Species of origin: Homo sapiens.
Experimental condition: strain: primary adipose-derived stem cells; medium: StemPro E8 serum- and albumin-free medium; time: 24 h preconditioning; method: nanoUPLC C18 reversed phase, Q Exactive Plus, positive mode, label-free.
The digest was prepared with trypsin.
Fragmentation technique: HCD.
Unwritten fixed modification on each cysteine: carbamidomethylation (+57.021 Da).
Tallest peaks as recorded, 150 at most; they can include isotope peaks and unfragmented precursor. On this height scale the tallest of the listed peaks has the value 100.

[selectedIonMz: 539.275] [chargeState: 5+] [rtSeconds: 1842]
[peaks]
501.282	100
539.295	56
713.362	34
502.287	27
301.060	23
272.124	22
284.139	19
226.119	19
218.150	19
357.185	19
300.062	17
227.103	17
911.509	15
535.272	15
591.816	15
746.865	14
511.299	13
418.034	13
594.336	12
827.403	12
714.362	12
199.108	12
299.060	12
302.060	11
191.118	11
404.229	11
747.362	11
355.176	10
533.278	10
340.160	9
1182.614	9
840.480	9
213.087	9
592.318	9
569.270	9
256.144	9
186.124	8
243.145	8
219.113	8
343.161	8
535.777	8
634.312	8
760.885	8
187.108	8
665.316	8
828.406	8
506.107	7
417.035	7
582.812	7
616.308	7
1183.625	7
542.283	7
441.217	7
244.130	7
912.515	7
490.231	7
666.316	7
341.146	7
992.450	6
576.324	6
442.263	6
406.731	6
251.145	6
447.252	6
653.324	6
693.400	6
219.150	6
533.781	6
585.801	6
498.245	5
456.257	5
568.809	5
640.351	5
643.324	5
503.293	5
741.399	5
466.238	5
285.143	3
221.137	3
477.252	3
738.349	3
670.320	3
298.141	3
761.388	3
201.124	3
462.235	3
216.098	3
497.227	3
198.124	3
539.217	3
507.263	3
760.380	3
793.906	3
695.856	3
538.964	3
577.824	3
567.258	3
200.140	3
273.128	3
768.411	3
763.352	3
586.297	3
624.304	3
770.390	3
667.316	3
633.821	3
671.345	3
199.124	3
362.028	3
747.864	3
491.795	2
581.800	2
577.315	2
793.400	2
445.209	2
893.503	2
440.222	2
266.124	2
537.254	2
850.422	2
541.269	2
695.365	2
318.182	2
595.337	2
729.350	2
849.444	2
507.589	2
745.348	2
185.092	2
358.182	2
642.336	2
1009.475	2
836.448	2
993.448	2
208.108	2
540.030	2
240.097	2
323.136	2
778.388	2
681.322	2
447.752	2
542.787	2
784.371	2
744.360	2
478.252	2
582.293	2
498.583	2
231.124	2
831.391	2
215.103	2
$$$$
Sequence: GDVAFVKHQTVPQN(+0.98)TGGKNPDPWAK - 80%; GDVAFVKHQTVPQ(+0.98)NTGGKNPDPWAK - 15%
The doubt is over which residue is modified.
Taxon: Homo sapiens | Observed mass: 2691.339 Da
Fragment ions for the first candidate:
* 185.09 = int PD-CO
* 186.12 = int GK
* 187.11 = int DV-CO
* 191.12 = int AF-CO
* 198.12 = int PQ-CO
* 200.14 = y2-H2O
* 201.12 = y2-NH3
* 213.09 = int PD
* 215.10 = int DV
* 216.10 = int TGG
* 218.15 = y2
* 219.11 = int AF
* 226.12 = int PQ
* 243.15 = int KN
* 244.13 = a3
* 251.15 = y4^2
* 256.14 = int PW-CO
* 266.12 = int HQ
* 272.12 = b3
* 273.13 = b3 13C
* 284.14 = int PW
* 285.14 = int PW 13C
* 318.18 = int VAF
* 341.15 = int PQN(+0.98)
* 343.16 = b4
* 355.18 = int PWA
* 357.19 = y6^2
* 404.23 = y3
* 462.24 = a5
* 466.24 = int HQTV
* 490.23 = b5
* 498.25 = y9-NH3^2
* 501.28 = y4
* 502.29 = y4 13C
* 503.29 = y4 13C2
* 533.28 = b10-H2O^2
* 533.78 = b10-H2O^2 13C
* 535.27 = y10^2
* 535.78 = y10^2 13C
* 542.28 = b10^2
* 542.79 = b10^2 13C
* 567.26 = int PDPWA
* 582.81 = b11-H2O^2
* 585.80 = y11^2
* 586.30 = y11^2 13C
* 591.82 = b11^2
* 592.32 = b11^2 13C
* 616.31 = y5
* 634.31 = y12-H2O^2
* 640.35 = b12^2
* 695.86 = b13-NH3^2
* 713.36 = y6
* 714.36 = y6 13C
* 746.87 = y14-H2O^2
* 747.36 = y14-H2O^2 13C
* 747.86 = y14-H2O^2 13C2
* 827.40 = y7
* 828.41 = y7 13C
* 836.45 = b8-H2O
* 1182.61 = b11
* 1183.63 = b11 13C